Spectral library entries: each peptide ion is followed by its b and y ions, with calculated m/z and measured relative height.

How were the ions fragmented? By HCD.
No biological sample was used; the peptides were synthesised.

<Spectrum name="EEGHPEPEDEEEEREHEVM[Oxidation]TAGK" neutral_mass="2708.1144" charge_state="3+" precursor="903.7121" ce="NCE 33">
<data>
<p productMz="147.113" ab="100" annotation="y1"/>
<p productMz="204.134" ab="19" annotation="y2"/>
<p productMz="259.092" ab="34" annotation="b2"/>
<p productMz="275.171" ab="40" annotation="y3"/>
<p productMz="316.114" ab="44" annotation="b3"/>
<p productMz="376.219" ab="63" annotation="y4"/>
</data>
</Spectrum>

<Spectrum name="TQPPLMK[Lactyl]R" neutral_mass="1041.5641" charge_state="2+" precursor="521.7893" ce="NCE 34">
<data>
<p productMz="175.119" ab="30" annotation="y1"/>
<p productMz="230.114" ab="23" annotation="b2"/>
<p productMz="358.710" ab="22" annotation="y5^2"/>
<p productMz="375.235" ab="2" annotation="y2"/>
<p productMz="407.236" ab="65" annotation="y6^2"/>
<p productMz="506.276" ab="6" annotation="y3"/>
<p productMz="619.360" ab="7" annotation="y4"/>
<p productMz="716.412" ab="43" annotation="y5"/>
<p productMz="813.465" ab="100" annotation="y6"/>
</data>
</Spectrum>

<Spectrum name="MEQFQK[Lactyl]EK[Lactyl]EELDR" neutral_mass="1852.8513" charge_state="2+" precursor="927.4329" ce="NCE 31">
<data>
<p productMz="175.119" ab="76" annotation="y1"/>
<p productMz="261.090" ab="58" annotation="b2"/>
<p productMz="290.146" ab="30" annotation="y2"/>
<p productMz="389.149" ab="74" annotation="b3"/>
<p productMz="403.230" ab="34" annotation="y3"/>
<p productMz="532.273" ab="35" annotation="y4"/>
<p productMz="536.217" ab="26" annotation="b4"/>
<p productMz="595.799" ab="2" annotation="y8^2"/>
<p productMz="659.828" ab="9" annotation="y9^2"/>
<p productMz="661.315" ab="62" annotation="y5"/>
<p productMz="664.276" ab="6" annotation="b5"/>
<p productMz="733.362" ab="11" annotation="y10^2"/>
<p productMz="797.391" ab="3" annotation="y11^2"/>
<p productMz="861.431" ab="65" annotation="y6"/>
<p productMz="864.392" ab="8" annotation="b6"/>
<p productMz="990.474" ab="100" annotation="y7"/>
<p productMz="993.435" ab="4" annotation="b7"/>
<p productMz="1190.590" ab="86" annotation="y8"/>
<p productMz="1318.649" ab="51" annotation="y9"/>
<p productMz="1451.636" ab="1" annotation="b10"/>
<p productMz="1465.717" ab="49" annotation="y10"/>
<p productMz="1564.720" ab="1" annotation="b11"/>
<p productMz="1593.776" ab="4" annotation="y11"/>
</data>
</Spectrum>

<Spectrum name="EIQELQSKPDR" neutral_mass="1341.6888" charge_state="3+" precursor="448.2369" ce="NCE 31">
<data>
<p productMz="175.119" ab="54" annotation="y1"/>
<p productMz="194.103" ab="3" annotation="y3^2"/>
<p productMz="243.134" ab="15" annotation="b2"/>
<p productMz="290.146" ab="3" annotation="y2"/>
<p productMz="301.666" ab="10" annotation="y5^2"/>
<p productMz="365.696" ab="20" annotation="y6^2"/>
<p productMz="371.193" ab="19" annotation="b3"/>
<p productMz="387.199" ab="100" annotation="y3"/>
<p productMz="422.238" ab="43" annotation="y7^2"/>
<p productMz="478.756" ab="3" annotation="b8^2"/>
<p productMz="486.759" ab="59" annotation="y8^2"/>
<p productMz="515.294" ab="20" annotation="y4"/>
<p productMz="550.788" ab="31" annotation="y9^2"/>
<p productMz="602.326" ab="63" annotation="y5"/>
<p productMz="607.330" ab="4" annotation="y10^2"/>
<p productMz="730.384" ab="23" annotation="y6"/>
<p productMz="843.468" ab="16" annotation="y7"/>
<p productMz="956.505" ab="1" annotation="b8"/>
<p productMz="972.511" ab="2" annotation="y8"/>
<p productMz="1100.569" ab="1" annotation="y9"/>
</data>
</Spectrum>